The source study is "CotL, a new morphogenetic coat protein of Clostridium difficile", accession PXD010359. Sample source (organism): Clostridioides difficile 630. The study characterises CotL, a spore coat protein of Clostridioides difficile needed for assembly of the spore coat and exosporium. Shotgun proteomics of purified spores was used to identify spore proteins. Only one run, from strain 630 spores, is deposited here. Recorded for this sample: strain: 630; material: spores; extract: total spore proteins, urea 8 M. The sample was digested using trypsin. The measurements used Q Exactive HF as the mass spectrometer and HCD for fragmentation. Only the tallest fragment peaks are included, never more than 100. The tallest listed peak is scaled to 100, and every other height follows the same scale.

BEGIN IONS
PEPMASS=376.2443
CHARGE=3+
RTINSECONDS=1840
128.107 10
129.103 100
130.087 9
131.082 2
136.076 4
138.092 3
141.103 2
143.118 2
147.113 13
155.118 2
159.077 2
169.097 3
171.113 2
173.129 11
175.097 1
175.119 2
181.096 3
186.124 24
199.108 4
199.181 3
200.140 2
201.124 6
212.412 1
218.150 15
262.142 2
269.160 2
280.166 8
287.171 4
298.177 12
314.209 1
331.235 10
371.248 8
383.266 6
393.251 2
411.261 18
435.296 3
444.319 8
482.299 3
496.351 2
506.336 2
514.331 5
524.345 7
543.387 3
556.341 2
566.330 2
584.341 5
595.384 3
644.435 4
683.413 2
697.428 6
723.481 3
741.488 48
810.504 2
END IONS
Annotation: y1 +K (147.11); y2 +A (218.15); y3 +I (331.24); y4 +I (444.32); y5 +V (543.39); y6 +T (644.44); y7 +P (741.49); y7^2 (371.25); y8^2 +K (435.30); y10^2 +TG (514.33); b2 +VT (201.12); b6 (584.34); b7 +V (683.41); y1-H2O (129.10); y1-NH3 (130.09); y2-H2O (200.14); y3-NH3 (314.21); y7-H2O (723.48); b6-H2O (566.33); b10-NH3^2 (482.30); a2 (173.13); int TGK-H2O (269.16); int PTV-H2O (280.17); int TGK (287.17); int PTV (298.18); int PTVI (411.26); int PTVII (524.35); int PTVIIA (595.38)
ID: VTGKPTVIIAK 99%
Mods: none
Elemental formula: C52H95N13O14
Precursor mass error: -1.0 ppm
Share of listed intensity explained: 78%
Backbone bonds with an ion: 10 of 10
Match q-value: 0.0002
Species: Clostridioides difficile
Order not fixed by the main ion series: none